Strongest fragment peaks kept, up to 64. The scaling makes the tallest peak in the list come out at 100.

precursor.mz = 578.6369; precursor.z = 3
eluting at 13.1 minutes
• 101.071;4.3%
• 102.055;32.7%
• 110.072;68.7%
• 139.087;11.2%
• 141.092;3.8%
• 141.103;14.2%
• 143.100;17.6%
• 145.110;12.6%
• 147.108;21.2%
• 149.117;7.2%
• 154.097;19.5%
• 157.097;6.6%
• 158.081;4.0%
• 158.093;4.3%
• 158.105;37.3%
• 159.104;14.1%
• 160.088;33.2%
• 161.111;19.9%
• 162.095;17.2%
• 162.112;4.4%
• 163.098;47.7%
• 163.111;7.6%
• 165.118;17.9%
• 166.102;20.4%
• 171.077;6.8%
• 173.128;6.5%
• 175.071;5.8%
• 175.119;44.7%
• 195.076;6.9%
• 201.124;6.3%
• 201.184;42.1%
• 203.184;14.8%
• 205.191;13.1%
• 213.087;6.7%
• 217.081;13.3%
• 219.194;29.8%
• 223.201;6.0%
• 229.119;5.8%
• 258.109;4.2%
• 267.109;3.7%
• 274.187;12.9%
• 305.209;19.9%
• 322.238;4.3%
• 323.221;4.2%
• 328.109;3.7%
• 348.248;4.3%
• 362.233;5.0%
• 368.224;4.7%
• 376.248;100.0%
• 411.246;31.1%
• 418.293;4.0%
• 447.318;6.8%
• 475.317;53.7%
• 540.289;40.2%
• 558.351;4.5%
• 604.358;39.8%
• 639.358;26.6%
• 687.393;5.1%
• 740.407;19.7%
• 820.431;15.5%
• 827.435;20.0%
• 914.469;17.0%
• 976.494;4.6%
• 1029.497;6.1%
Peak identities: 102.055 [immonium E]; 110.072 [immonium H]; 158.093 [y1-NH3]; 173.128 [internal TV-CO]; 175.071 [internal SS]; 175.119 [y1]; 201.124 [internal TV]; 217.081 [internal TD]; 229.119 [internal VE]; 267.109 [internal EH]; 274.187 [y2]; 376.248 [b1]; 411.246 [y3]; 447.318 [a2]; 475.317 [b2]; 540.289 [y4]; 604.358 [b3]; 639.358 [y5]; 687.393 [b4-H2O]; 740.407 [y6]; 820.431 [b5]; 827.435 [y7]; 914.469 [y8]; 976.494 [b7-H2O]; 1029.497 [y9]
Top hit: [iTRAQ8plex]-AVETDSSTVEHVR (99%)
Theoretical neutral mass: 1732.8898 Da; Error: -0.6 ppm; Matched intensity: 53%; Bond coverage: 12 of 12; Precursor neutral mass: 1732.889 Da

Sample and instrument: The sample derives from Acanthochromis polyacanthus. The study examines how elevated CO2 (short-term, long-term developmental and inter-generational exposure) affects the brain proteome of 5-week-old juvenile spiny damselfish whose parents were either behaviourally sensitive or tolerant to elevated CO2. Pools of three brains per treatment and parental phenotype were labelled with iTRAQ 8-plex, giving two experiments (two family lines) each mixing four CO2 treatments for two parental phenotypes. Experimental condition: material: whole brain; time: juvenile, 5 weeks old; extract: protein, tryptic peptides, SCX fractionated; mixed channels: control and elevated CO2 (short-term, long-term, inter-generational) for sensitive and tolerant parental phenotypes. Proteolysis: trypsin. For these measurements the instrument was Q Exactive HF.